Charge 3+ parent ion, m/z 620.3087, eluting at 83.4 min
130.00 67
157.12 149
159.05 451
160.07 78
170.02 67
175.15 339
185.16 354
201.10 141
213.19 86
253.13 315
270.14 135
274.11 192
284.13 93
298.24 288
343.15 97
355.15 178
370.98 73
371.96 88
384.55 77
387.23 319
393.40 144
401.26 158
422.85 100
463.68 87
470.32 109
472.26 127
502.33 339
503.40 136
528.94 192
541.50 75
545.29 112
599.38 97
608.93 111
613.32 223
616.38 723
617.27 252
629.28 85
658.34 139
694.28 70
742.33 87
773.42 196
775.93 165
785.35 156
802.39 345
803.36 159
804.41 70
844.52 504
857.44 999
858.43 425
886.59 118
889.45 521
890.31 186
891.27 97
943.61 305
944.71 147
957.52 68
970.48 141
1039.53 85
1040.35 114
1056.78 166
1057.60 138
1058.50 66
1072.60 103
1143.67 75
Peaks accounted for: {"175.15": "y1", "274.11": "y2", "387.23": "y3", "502.33": "y4", "616.38": "y5", "802.39": "y6", "889.45": "y7", "270.14": "b2", "401.26": "b3", "201.10": "b3++", "613.32": "b5", "742.33": "b6", "371.96": "b6++", "857.44": "b7", "970.48": "b8", "157.12": "y1-H2O", "599.38": "y5-NH3", "253.13": "b2-NH3", "1039.53": "b9-H2O", "470.32": "a4", "159.05": "imm. W", "503.40": "y4 iso1", "617.27": "y5 iso1", "803.36": "y6 iso1", "858.43": "b7 iso1", "890.31": "y7 iso1"}
Peptide: LRMPDEDLSWNDLVR [0.99]
Formula: C80H127N23O26S; Calculated monoisotopic mass: 1857.9043 Da; Precursor error: -0.0 ppm; Explained intensity: 58%; Protein: Glutamate--tRNA ligase (gltX, A0QUY7); Position in protein: 157-171; Species: Mycolicibacterium smegmatis; Measured neutral mass: 1857.904 Da; Residues the ladder does not order: L1-R2, P4-D5

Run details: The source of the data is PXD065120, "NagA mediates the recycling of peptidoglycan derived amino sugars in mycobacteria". Taxonomy: Mycolicibacterium smegmatis. Sample details: material: whole cells; medium: Middlebrook 7H9; time: mid-exponential phase (OD600 0.8); genotype: wild type. Enzyme: trypsin. Analysis was carried out on Orbitrap Fusion. Low-resolution MS/MS; allow 0.5 m/z on fragment masses.